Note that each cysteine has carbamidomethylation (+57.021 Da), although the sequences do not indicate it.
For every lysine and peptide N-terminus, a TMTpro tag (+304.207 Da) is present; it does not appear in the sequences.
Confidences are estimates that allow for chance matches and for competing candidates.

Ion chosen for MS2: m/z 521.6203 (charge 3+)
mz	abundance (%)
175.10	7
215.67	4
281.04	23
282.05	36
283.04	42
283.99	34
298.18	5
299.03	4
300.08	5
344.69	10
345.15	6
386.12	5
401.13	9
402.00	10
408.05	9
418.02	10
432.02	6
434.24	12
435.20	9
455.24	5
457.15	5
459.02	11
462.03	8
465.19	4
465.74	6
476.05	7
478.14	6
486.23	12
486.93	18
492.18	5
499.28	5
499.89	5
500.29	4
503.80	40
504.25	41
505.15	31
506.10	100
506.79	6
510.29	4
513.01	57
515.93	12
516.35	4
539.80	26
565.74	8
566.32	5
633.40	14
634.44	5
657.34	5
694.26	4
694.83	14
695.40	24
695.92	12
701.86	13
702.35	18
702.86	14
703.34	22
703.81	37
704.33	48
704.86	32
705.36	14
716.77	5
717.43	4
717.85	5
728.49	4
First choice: EAQLEEEVRR
Confidence: probable
PTMs: only the fixed ones; Elemental formula: C59[13C]7H112N18[15N]2O23; Calculated mass: 1561.8385 Da; Mass error: +0.4 ppm; Bond coverage: 4 of 9; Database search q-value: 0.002; From protein: Chromosome partition protein Smc (smc, A0A291QGT7); Protein's organism: Streptomyces formicae
Annotation:
175.10	y1
344.69	y5(2+)
434.24	b1
465.74	y7(2+)
515.93	parent-18(3+)
633.40	b3
634.44	b3 13C
694.83	b9(2+)
728.49	b4-18

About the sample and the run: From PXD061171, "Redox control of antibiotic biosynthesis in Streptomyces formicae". The sample was sourced from Streptomyces formicae. Experimental condition: material: whole-cell biomass; medium: SFM agar; time: 5 days growth. Protein cleavage by trypsin. Precursors were fragmented using CID; instrument: Orbitrap Eclipse. Fragment tolerance: 0.5 m/z.